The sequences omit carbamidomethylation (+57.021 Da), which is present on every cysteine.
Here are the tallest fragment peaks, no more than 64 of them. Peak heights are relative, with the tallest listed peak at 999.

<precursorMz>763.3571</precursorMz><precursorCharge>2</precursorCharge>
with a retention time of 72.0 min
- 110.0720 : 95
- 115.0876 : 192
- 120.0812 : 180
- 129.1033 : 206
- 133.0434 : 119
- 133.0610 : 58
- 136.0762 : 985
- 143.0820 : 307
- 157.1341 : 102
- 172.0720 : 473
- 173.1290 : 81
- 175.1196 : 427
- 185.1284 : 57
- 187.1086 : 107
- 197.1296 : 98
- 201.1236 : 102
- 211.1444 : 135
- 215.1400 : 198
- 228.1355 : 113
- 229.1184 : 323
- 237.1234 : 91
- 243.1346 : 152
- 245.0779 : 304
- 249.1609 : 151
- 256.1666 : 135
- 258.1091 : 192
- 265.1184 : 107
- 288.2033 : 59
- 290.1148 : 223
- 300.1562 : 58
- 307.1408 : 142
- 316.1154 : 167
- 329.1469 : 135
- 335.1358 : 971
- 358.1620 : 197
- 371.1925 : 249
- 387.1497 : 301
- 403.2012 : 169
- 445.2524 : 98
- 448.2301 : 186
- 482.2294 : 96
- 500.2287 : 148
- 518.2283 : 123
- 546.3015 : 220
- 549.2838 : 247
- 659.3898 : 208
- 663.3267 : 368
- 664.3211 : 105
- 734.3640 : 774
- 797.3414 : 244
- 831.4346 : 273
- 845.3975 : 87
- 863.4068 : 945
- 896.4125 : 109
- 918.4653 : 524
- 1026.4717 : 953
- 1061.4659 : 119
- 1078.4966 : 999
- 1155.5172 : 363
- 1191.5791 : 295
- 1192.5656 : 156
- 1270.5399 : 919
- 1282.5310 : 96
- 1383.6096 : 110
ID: AAIDEYEANTCIR
Estimated confidence: 0.99
Modifications: only the fixed ones | Monoisotopic mass: 1524.6879 Da | Explained intensity: 51% | Bonds covered: 11 of 12 | Neutral mass: 1524.700 Da
Fragment assignments: 175.1196 is y1 +R; 288.2033 is y2 +I; 448.2301 is y3 +C; 549.2838 is y4 +T; 663.3267 is y5 +N; 734.3640 is y6 +A; 863.4068 is y7 +E; 1026.4717 is y8 +Y; 1155.5172 is y9 +E; 1270.5399 is y10 +D; 143.0820 is b2 +AA; 256.1666 is b3 +I; 371.1925 is b4 +D; 845.3975 is y7-H2O; 482.2294 is b5-H2O; 115.0876 is a2; 157.1341 is int. AI-CO; 185.1284 is int. AI; 201.1236 is int. ID-CO; 229.1184 is int. ID; 245.0779 is int. DE; 300.1562 is int. AID; 358.1620 is int. IDE; 133.0434 is imm. C(cam); 136.0762 is imm. Y

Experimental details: Organism(s): Nematostella vectensis. Three female polyps per tube frozen in liquid nitrogen, lysed in 8 M urea/400 mM ammonium bicarbonate, centrifuged, BCA assay; 10 µg protein analysed by LC-MS/MS on Q Exactive Plus, label-free quantification, technical triplicates. Cleaved with trypsin. The peptide ions were fragmented by HCD.